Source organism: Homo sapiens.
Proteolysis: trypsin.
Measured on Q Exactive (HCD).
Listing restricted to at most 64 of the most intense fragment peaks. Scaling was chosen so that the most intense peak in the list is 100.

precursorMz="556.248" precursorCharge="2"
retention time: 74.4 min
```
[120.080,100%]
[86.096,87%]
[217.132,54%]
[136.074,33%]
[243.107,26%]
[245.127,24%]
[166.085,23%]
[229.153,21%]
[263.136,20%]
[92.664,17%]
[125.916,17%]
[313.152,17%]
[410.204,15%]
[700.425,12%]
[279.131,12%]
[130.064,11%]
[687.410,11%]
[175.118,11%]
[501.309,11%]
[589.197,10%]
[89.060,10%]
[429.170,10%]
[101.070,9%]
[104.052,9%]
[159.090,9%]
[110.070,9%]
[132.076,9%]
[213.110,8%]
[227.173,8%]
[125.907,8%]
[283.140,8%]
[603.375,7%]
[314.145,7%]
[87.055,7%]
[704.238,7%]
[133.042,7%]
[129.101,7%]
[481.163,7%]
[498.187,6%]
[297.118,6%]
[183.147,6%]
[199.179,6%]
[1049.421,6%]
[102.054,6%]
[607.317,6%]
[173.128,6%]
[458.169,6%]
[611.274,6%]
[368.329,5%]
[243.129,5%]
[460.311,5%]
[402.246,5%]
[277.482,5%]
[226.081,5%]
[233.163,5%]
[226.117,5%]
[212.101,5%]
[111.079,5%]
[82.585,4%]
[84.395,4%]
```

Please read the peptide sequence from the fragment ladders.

The precursor is at m/z 556.248, its charge is 2+, and its neutral mass is 1110.481 Da.

Start at 19.018 (water plus a proton) and follow the y series from the C-terminus:
y1 166.085: +147.067 = F
y2 313.152: +147.067 = F
y3 410.204: +97.052 = P
What is left from the last y ion to MH+: 701.28 = unidentified residues

b ladder, read from the N-terminal end, beginning with a proton (1.007):
b2 243.107: +242.100 = a gap that could be N + Q
b3 314.145: +71.038 = A
b4 429.170: +115.025 = D
b5 589.197: +160.027 = C(+57.02)

Between the cleavages of b 589.197 and y 410.204, by the precursor mass: 113.10 = L/I

These steps get as far as {242.100}ADC[Carbamidomethyl]LPFF, leaving the gaps open. L is written for L/I.

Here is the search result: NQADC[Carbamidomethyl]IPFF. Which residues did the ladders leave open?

242.100 Da is NQ, whose residues add up to 242.102.
Calculated mass 1110.480 Da; observed 1110.481 Da.

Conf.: 0.99
Peak identities:
- 166.085: y1
- 313.152: y2
- 410.204: y3
- 243.107: b2
- 314.145: b3
- 429.170: b4
- 589.197: b5
- 226.081: b2-NH3
- 297.118: b3-NH3
- 87.055: a1
- 86.096: immonium L/I
- 101.070: immonium Q
- 120.080: immonium F
- 133.042: immonium C(cam)